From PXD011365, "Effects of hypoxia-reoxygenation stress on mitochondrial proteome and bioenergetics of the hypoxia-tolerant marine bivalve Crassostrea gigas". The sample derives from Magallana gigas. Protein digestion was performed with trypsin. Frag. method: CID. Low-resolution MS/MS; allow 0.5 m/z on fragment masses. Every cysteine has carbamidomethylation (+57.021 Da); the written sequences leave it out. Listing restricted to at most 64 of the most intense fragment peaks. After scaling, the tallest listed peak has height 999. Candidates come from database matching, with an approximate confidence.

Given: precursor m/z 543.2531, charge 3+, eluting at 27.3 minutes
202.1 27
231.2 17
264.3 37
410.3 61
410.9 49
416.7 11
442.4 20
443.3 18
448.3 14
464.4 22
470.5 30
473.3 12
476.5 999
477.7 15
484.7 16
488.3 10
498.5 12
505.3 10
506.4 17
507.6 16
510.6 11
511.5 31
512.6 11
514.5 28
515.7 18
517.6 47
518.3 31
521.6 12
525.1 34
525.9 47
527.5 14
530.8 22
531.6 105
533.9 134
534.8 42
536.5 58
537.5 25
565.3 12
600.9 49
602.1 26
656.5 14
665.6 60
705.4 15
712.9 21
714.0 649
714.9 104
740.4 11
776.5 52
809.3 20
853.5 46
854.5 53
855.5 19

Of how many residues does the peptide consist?
13 residues long.

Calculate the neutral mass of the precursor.
M = (m/z − 1.00728) × 3 = 1626.737 Da.

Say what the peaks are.
y4 2+ 264.3 | y8 2+ 536.5 | y10 2+ +EE 665.6 | y11 2+ +P 714.0 | y11 3+ 476.5 | b2 +SN 202.1

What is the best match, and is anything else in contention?
SNPEEHDYEVRPR
Reliability: confident, 99%

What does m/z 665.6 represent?
m/z: 665.6 | Ion: y10 2+ | Description: the last 10 residues (EEHDYEVRPR), charge 2+

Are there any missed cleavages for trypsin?
No missed sites.